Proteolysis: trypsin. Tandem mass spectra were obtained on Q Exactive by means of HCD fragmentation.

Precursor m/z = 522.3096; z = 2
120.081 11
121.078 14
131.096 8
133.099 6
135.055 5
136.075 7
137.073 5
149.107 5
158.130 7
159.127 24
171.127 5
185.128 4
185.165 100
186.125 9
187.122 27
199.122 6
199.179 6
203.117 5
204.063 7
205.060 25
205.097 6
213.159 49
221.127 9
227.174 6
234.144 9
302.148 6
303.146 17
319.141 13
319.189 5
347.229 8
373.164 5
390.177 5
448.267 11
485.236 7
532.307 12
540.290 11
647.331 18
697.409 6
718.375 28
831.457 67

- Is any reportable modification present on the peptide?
  None.

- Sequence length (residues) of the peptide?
  Residues: 10.

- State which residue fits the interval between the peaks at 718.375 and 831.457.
  The peaks are 113.082 apart, matching leucine or isoleucine (L/I) with residue mass 113.084.

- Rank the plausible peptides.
  VILADGQLSK, very high, 99%

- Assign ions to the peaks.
  internal-LA	185.128
a2	185.165
internal-IL-CO	199.179
b2	213.159
internal-IL	227.174
y2	234.144
y3	347.229
y5	532.307
y6	647.331
y7	718.375
y8	831.457